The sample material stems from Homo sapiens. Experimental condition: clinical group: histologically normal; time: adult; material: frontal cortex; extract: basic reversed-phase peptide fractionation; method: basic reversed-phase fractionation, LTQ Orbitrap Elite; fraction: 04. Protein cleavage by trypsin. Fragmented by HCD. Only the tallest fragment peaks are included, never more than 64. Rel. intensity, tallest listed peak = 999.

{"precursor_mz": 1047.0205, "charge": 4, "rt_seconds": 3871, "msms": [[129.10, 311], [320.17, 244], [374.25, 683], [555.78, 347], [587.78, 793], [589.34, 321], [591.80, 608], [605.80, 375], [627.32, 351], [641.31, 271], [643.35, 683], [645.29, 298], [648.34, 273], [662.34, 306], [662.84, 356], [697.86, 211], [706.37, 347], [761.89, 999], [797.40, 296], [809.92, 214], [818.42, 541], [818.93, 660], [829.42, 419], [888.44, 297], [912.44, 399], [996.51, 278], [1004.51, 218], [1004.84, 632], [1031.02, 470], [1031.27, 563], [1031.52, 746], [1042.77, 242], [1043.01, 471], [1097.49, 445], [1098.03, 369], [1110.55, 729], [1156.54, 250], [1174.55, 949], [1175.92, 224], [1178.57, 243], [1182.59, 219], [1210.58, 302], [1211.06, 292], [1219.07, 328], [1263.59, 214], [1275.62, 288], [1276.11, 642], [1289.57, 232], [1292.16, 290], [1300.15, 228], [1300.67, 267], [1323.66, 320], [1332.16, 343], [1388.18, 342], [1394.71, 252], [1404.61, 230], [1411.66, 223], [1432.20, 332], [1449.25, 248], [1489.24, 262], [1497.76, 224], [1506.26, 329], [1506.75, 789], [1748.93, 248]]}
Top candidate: YRGEYKDNALLAQLIQDKLDAYKADDPTM(ox)GEGPDKAR
Probability correct: 0.90
Modified residues: oxidation on M29; Bond coverage: 16 of 36; Protein: Syntaxin-binding protein 1 (STXBP1, P61764); Residues: 191-227; Order not shown by the fragments: Y1-R2, G3-K6, D7-A9, Q16-D17, K18-A24, P27-M29, G30-E31, G32-D34, K35-R37
What each peak is: 320.17 [b_2], 374.25 [y_3], 555.78 [y_11-CH4SO^2], 587.78 [y_11^2], 605.80 [b_10^2], 643.35 [y_6], 645.29 [y_12^2], 662.34 [b_11^2], 662.84 [b_11^2 M+1], 697.86 [b_12^2], 761.89 [b_13^2], 797.40 [b_6], 809.92 [b_14-NH3^2], 818.42 [b_14^2], 818.93 [b_14^2 M+1], 829.42 [y_8], 888.44 [y_24^3], 996.51 [b_17^2], 1004.51 [b_26^3], 1004.84 [b_26^3 M+1], 1031.02 [precursor-CH4SO^4], 1031.27 [precursor-CH4SO^4 M+1], 1031.52 [precursor-CH4SO^4 M+2], 1042.77 [precursor-NH3^4], 1043.01 [precursor-NH3^4 M+1], 1097.49 [b_9], 1110.55 [y_11-CH4SO], 1156.54 [y_11-H2O], 1174.55 [y_11], 1182.59 [a_10], 1210.58 [b_10], 1219.07 [y_22^2], 1275.62 [y_23^2], 1289.57 [y_12], 1300.15 [y_24-CH4SO^2], 1323.66 [b_11], 1332.16 [y_24^2], 1394.71 [b_12], 1404.61 [y_13], 1497.76 [b_26-NH3^2], 1506.26 [b_26^2], 1506.75 [b_26^2 M+1], 1748.93 [b_15]